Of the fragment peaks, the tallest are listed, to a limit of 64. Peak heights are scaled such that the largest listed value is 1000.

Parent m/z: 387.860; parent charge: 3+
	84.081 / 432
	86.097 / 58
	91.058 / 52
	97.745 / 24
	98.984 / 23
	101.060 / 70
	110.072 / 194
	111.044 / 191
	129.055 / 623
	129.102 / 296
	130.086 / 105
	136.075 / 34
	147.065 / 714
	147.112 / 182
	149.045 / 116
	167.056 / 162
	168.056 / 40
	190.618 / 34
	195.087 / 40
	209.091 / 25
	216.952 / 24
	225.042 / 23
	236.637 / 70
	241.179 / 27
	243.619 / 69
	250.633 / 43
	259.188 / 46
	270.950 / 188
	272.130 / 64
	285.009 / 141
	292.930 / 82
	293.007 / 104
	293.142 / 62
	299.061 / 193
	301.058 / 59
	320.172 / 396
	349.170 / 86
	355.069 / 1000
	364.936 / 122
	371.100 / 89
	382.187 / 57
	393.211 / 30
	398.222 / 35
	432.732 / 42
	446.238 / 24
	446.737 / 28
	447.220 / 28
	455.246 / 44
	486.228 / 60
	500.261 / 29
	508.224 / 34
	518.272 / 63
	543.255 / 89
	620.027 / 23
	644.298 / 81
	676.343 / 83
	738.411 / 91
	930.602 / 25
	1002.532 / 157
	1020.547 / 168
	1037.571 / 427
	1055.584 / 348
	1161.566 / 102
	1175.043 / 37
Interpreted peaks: {"147.112": "y1", "349.170": "y3", "486.228": "y4", "243.619": "y4++", "543.255": "y5", "272.130": "y5++", "644.298": "y6", "320.172": "b2", "518.272": "b4", "676.343": "b6", "129.102": "y1-H2O", "130.086": "y1-NH3", "500.261": "b4-H2O", "250.633": "b4-H2O++", "382.187": "parent-NH3+++", "1161.566": "parent", "84.081": "K-NH3 immonium", "110.072": "H immonium", "136.075": "Y immonium"}
Possible identities:
#1 RYPTTGHSDK | 99%
Molecular formula: C49H76N16O17
Theoretical neutral mass: 1160.5574 Da
Matched intensity: 29%
Bonds covered: 6 of 9
Observed mass: 1160.558 Da
Order taken from the database: R1-Y2, P3-T4, S8-D9

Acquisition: The origin of the sample is Flavobacterium johnsoniae. Recorded for this sample: strain: CJ1827 (streptomycin-resistant derivative of ATCC 17061); material: cell lysate; medium: Casitone Yeast Extract (CYE); extract: anti-GFP co-immunoprecipitation after DSSO cross-linking. Enzyme: trypsin. The experiment used Q Exactive Plus as its mass spectrometer. Processing: isotope clusters collapsed and converted to charge 1; other peaks left as measured.